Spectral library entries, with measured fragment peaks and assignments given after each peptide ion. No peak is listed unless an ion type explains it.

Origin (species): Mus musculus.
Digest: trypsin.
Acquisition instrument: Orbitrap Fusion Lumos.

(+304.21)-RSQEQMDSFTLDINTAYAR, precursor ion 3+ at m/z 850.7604
120.081 0.29 Imm-F
136.076 0.16 Imm-Y
158.093 0.10 y1-NH3
175.120 0.45 y1
207.114 0.09 int(SF-CO)
216.099 0.13 int(SQ)
229.129 0.09 y2-NH3
235.110 0.07 int(SF)
246.157 0.10 y2
305.215 0.10 whole tag
330.168 0.10 int(TLD)
392.195 0.12 y3-NH3
403.229 0.14 b4(2+)
409.218 0.10 y3
467.261 0.18 b5(2+)
480.261 0.11 y4
518.784 0.10 y9(2+)
532.781 0.09 b6(2+)
581.307 0.16 y5
590.293 0.90 b7(2+)
624.804 0.13 b8-H2O(2+)
633.810 0.39 b8(2+)
659.385 0.11 b3-NH3
678.321 0.12 y6-NH3
695.349 0.36 y6
707.343 0.21 b9(2+)
748.863 0.25 b10-H2O(2+)
757.868 0.22 b10(2+)
788.431 0.13 b4-NH3
808.435 1.00 y7
871.925 0.63 b12(2+)
916.480 0.11 b5-NH3
923.463 0.56 y8
1036.552 0.40 y9
1137.593 0.36 y10
1179.578 0.21 b7
1266.616 0.07 b8
1284.667 0.14 y11
1371.698 0.38 y12
1486.713 0.16 y13
P(correct): 99%

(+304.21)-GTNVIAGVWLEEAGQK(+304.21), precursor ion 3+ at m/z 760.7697
102.055 0.03 Imm-E
159.092 0.72 Imm-W
215.140 0.04 int(LE-CO)
241.082 0.04 int(EE-H2O)
242.152 0.06 int(IAG)
243.134 0.07 int(LE)
257.126 0.02 int(AGQ)
259.093 0.06 int(EE)
272.177 0.17 int(WL-CO)
286.156 0.03 int(VW)
300.172 0.09 int(WL)
305.215 0.10 whole tag
310.194 0.03 y3-NH3(2+)
343.179 0.03 int(GVW)
362.235 0.06 b1
372.180 0.05 int(LEE)
429.214 0.06 int(WLE)
445.278 0.03 b2-H2O
451.322 0.48 y1
463.288 0.04 b2
562.356 0.06 y2-NH3
577.329 0.44 b3
579.382 0.12 y2
619.379 0.05 y3-NH3
636.403 0.56 y3
648.402 0.17 a4
676.397 1.00 b4
690.413 0.03 y4-NH3
707.440 0.25 y4
789.481 0.39 b5
818.467 0.04 y5-H2O
836.486 0.14 y5
860.520 0.22 b6
917.540 0.69 b7
947.521 0.03 y6-H2O
965.522 0.11 y6
988.613 0.11 a8
1016.610 0.46 b8
1078.603 0.06 y7
1264.686 0.02 y8
P(correct): 99%

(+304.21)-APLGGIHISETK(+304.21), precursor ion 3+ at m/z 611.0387
110.072 1.00 Imm-H
223.157 0.06 int(IH-CO)
251.152 0.04 int(IH)
305.217 0.13 whole tag
376.253 0.20 b1
451.323 0.24 y1
475.794 0.04 b7(2+)
532.330 0.03 b8(2+)
552.370 0.06 y2
575.330 0.02 int(PLGGIH)
586.387 0.03 b3
643.415 0.04 b4
681.411 0.05 y3
700.434 0.27 b5
768.446 0.17 y4
785.529 0.07 a6
813.521 0.24 b6
881.538 0.06 y5
1018.593 0.03 y6
P(correct): 99%

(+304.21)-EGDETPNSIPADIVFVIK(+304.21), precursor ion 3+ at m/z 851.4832
120.081 0.44 Imm-F
212.104 0.20 int(PN)
281.125 0.25 int(PNS-H2O)
284.125 0.66 int(PAD)
299.137 0.10 int(PNS)
305.217 0.15 whole tag
369.214 0.22 int(SIPA)
397.211 0.32 int(IPAD)
451.324 0.75 y1
496.279 0.14 int(PADIV)
564.407 0.61 y2
606.314 0.12 b3
663.478 0.31 y3
735.354 0.35 b4
810.546 0.27 y4
818.395 0.14 b5-H2O
836.402 1.00 b5
1116.527 0.24 b8-H2O
1134.536 0.20 b8
1229.614 0.17 b9-H2O
1247.631 0.23 b9
P(correct): 90%

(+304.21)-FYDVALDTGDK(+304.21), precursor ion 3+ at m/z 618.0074
120.081 0.21 Imm-F
136.076 0.09 Imm-Y
229.121 0.04 int(LD)
279.100 0.03 int(YD)
305.215 0.21 whole tag
424.288 0.03 a1
451.323 0.32 y1
452.282 0.18 b1
566.352 0.14 y2
615.350 0.10 b2
623.374 0.23 y3
724.420 0.10 y4
730.375 1.00 b3
821.442 0.05 y5-H2O
829.444 0.34 b4
839.448 0.10 y5
900.484 0.25 b5
P(correct): 99%